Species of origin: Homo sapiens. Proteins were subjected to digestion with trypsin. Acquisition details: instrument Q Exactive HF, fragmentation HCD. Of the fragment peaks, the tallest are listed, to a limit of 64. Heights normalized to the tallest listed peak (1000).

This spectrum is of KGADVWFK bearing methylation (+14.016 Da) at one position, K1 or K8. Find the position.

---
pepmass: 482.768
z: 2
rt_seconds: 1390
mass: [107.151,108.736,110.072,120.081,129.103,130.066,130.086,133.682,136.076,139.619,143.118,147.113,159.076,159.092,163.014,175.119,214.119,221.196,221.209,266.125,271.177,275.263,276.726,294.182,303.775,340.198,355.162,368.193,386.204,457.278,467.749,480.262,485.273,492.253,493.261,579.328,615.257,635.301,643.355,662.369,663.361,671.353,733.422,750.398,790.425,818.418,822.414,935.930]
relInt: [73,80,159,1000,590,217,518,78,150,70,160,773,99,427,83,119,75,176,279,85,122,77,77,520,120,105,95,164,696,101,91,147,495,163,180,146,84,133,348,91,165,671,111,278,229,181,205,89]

Ion(s) y1 at 147.113, b4 at 386.204 and b6 at 671.353: match for K1, no match for K8. The site is K1, that is, K[Methyl]GADVWFK.

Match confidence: probable
Fragment annotation:
120.08  imm. F
129.10  y1-H2O
130.09  y1-NH3
147.11  y1
159.09  imm. W
271.18  b3
294.18  y2
368.19  b4-H2O
386.20  b4
457.28  a5
480.26  y3
485.27  b5
579.33  y4
643.36  a6
671.35  b6
790.43  a7
818.42  b7
822.41  y7